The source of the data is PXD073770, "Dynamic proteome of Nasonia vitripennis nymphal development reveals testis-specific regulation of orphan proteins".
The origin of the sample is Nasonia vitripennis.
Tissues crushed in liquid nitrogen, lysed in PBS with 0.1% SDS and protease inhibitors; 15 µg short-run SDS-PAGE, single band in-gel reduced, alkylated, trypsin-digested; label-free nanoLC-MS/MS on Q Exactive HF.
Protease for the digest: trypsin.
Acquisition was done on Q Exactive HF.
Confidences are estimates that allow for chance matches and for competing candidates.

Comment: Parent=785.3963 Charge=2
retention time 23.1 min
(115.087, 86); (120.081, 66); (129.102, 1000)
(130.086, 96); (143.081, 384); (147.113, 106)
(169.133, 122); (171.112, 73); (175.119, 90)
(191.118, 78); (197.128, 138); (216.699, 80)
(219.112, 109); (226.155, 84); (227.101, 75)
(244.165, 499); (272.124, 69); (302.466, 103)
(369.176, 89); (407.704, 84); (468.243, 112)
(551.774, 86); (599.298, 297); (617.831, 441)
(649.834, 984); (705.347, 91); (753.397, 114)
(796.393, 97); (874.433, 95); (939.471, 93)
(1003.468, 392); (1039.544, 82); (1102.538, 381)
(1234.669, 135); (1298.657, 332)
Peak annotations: 129.102 -> y1-H2O; 649.834 -> y11^2; 244.165 -> y2; 617.831 -> y11-CH4SO^2; 1003.468 -> y8; 143.081 -> b2; 1102.538 -> y9; 1298.657 -> y11; 599.298 -> y5; 197.128 -> int PV; 1234.669 -> y11-CH4SO; 169.133 -> int PV-CO; 753.397 -> prec-CH4SO^2; 468.243 -> b5; 147.113 -> y1; 130.086 -> y1-NH3; 874.433 -> y7; 939.471 -> y8-CH4SO; 705.347 -> y12-H2O^2; 369.176 -> b4; 551.774 -> y9^2; 115.087 -> a2; 226.155 -> y2-H2O; 227.101 -> int EP; 272.124 -> b3
Leading candidate: AAEPVVEM(ox)KPEEPK (0.99)
Elemental formula: C68H112N16O24S
Monoisotopic mass: 1568.7756 Da
Explained intensity: 88%
Backbone bonds with an ion: 9 of 13
Protein: Uncharacterized protein (A0A7M7IMA8)
Residues: 427-440
Order not fixed by the main ion series: M8-K9, P10-E12